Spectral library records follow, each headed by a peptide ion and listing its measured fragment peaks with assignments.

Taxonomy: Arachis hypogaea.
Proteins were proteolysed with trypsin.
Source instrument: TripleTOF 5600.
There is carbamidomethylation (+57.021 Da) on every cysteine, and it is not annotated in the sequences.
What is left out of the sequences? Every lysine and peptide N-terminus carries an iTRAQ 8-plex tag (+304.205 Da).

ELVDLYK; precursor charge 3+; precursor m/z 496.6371
110.071 10
129.101 6
130.087 6
136.074 64 immonium Y
139.085 6
141.090 5
141.098 6
143.101 10
145.099 6
145.108 5
147.108 14
149.112 5
157.095 4
158.091 4
159.100 6
161.113 5
163.104 6
165.115 4
175.118 5
185.165 4
187.125 5
188.147 4
201.124 18
201.181 37
203.182 21
205.189 13
215.100 9 int VD
215.123 9
219.191 18
219.202 10
221.193 9
223.201 9
233.133 6
305.205 10
305.213 10 whole tag
323.222 7
374.238 4
396.198 4
406.258 12 a_1
433.271 4
434.253 100 b_1
434.274 25
451.314 63 y_1
451.338 13
458.244 4
501.333 6
519.342 19 a_2
546.322 4
547.324 27
547.345 54 b_2
614.358 11
614.380 4
614.382 32 y_2
614.415 4
618.421 4 a_3
646.401 9 b_3
646.425 7
727.466 5 y_3
761.395 6
761.436 72 b_4
761.471 8
842.479 4 y_4
842.522 6
874.541 8
How sure: 0.98